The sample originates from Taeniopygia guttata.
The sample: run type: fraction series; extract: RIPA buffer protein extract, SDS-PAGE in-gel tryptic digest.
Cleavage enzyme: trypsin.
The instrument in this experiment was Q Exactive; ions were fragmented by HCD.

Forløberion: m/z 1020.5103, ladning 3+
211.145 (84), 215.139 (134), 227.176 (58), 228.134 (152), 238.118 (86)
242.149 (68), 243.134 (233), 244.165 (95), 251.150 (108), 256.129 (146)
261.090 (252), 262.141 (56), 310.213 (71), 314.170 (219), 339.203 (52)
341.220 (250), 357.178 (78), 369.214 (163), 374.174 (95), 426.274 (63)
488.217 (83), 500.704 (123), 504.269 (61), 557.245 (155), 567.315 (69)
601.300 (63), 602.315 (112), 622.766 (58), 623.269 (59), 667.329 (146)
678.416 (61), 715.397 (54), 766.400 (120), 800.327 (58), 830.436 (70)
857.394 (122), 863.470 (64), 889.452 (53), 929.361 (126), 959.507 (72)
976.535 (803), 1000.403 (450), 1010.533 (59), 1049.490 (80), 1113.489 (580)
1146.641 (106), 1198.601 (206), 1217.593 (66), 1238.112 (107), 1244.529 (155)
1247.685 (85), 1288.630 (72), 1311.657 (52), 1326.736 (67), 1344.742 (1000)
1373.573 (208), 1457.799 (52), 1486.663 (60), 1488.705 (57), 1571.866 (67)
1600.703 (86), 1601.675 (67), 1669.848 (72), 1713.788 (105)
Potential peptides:
1. LEALGTPGTWNHITEQIGMFSFTGLNPK: strong, 90%
Precursor error: -4.3 ppm
Intensity explained: 16%
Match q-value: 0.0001
From protein: Aspartate aminotransferase (GOT1, A0A674G9P5)
Measured neutral mass: 3058.509 Da
Annotation:
211.145 (84) none, 215.139 (134) a2, 227.176 (58) none, 228.134 (152) none, 238.118 (86) none
242.149 (68) none, 243.134 (233) b2, 244.165 (95) y2, 251.150 (108) none, 256.129 (146) none
261.090 (252) none, 262.141 (56) none, 310.213 (71) none, 314.170 (219) b3, 339.203 (52) none
341.220 (250) none, 357.178 (78) none, 369.214 (163) none, 374.174 (95) none, 426.274 (63) none
488.217 (83) none, 500.704 (123) none, 504.269 (61) none, 557.245 (155) none, 567.315 (69) b6-H2O
601.300 (63) none, 602.315 (112) none, 622.766 (58) none, 623.269 (59) none, 667.329 (146) none
678.416 (61) none, 715.397 (54) none, 766.400 (120) none, 800.327 (58) none, 830.436 (70) none
857.394 (122) none, 863.470 (64) y8, 889.452 (53) none, 929.361 (126) none, 959.507 (72) none
976.535 (803) none, 1000.403 (450) none, 1010.533 (59) y9, 1049.490 (80) none, 1113.489 (580) none
1146.641 (106) none, 1198.601 (206) y11, 1217.593 (66) none, 1238.112 (107) y22(2+), 1244.529 (155) none
1247.685 (85) none, 1288.630 (72) y23(2+), 1311.657 (52) y12, 1326.736 (67) none, 1344.742 (1000) none
1373.573 (208) none, 1457.799 (52) none, 1486.663 (60) none, 1488.705 (57) none, 1571.866 (67) none
1600.703 (86) none, 1601.675 (67) none, 1669.848 (72) y15, 1713.788 (105) none